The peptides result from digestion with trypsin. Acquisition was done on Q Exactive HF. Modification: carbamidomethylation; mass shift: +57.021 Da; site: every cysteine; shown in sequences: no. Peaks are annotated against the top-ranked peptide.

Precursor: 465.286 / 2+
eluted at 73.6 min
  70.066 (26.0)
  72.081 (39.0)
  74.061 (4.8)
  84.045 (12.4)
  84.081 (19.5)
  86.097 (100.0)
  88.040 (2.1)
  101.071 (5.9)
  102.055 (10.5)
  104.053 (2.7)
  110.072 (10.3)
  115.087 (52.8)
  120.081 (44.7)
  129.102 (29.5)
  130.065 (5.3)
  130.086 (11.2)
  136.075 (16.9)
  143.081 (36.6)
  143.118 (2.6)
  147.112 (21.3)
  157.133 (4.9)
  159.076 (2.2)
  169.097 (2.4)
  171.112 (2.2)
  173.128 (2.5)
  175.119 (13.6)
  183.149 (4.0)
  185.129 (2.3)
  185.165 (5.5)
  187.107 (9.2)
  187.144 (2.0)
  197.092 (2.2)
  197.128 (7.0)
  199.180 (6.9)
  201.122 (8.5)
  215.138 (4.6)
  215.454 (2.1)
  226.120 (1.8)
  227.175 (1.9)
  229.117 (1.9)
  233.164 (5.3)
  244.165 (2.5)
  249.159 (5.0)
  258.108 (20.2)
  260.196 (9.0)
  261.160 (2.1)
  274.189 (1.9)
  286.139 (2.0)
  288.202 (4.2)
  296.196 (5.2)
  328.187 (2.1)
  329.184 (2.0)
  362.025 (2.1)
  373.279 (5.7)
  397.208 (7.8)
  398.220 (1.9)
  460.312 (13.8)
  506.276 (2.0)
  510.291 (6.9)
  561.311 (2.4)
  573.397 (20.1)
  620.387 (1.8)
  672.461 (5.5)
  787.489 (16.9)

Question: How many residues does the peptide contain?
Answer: Residues: 9.

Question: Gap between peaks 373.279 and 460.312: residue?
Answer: Subtraction gives 87.033, which matches the residue mass of serine (S) (87.032).

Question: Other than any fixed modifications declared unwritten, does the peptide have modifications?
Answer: No reportable modification.

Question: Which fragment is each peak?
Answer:
| m/z | ion |
|---|---|
| 147.112 | y1 |
| 260.196 | y2 |
| 373.279 | y3 |
| 460.312 | y4 |
| 573.397 | y5 |
| 672.461 | y6 |
| 787.489 | y7 |
| 143.081 | b2 |
| 258.108 | b3 |
| 129.102 | y1-18 |
| 130.086 | y1-17 |
| 115.087 | a2 |
| 173.128 | internal LS-28 |
| 199.180 | internal LL-28 |
| 201.122 | internal LS |
| 227.175 | internal LL |
| 286.139 | internal ADV |
| 328.187 | internal DVL |
| 72.081 | immonium V |
| 84.081 | immonium K-17 |
| 86.097 | immonium L/I |
| 88.040 | immonium D |

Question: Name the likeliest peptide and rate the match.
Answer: AADVLSLLK, 0.99

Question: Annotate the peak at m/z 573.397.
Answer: The peak at m/z 573.397 is assigned to y5, which represents the last 5 residues (LSLLK), charge 1+.